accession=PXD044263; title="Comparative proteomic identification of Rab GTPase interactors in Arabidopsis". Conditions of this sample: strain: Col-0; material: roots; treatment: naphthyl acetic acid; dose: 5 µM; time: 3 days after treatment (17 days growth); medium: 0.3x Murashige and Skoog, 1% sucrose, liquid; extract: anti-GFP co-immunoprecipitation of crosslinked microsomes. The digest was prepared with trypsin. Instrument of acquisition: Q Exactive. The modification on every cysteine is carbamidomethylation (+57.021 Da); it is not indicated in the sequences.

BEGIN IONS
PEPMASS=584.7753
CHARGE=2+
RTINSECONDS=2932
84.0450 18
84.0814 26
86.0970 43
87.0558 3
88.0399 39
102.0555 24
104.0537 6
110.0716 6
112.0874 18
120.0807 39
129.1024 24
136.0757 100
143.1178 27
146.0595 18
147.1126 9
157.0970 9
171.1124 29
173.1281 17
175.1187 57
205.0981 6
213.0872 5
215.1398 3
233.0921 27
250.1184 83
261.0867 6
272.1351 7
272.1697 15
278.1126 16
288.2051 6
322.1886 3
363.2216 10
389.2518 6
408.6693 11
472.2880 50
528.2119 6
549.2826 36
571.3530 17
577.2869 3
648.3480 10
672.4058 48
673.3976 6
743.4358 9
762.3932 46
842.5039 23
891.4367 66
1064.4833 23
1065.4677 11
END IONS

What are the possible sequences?
NYENVCTLR
Estimated confidence: high

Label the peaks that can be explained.
84.0450	immonium E-H2O
86.0970	immonium L/I
87.0558	a1
102.0555	immonium E
112.0874	immonium R-NH3
136.0757	immonium Y
175.1187	y1
215.1398	internal TL
250.1184	a2
261.0867	b2-NH3
278.1126	b2
288.2051	y2
389.2518	y3
549.2826	y4
648.3480	y5
762.3932	y6
891.4367	y7

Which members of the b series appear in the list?
b2.

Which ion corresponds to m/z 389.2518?
At m/z 389.2518: y3, corresponding to the last 3 residues (TLR), charge 1+.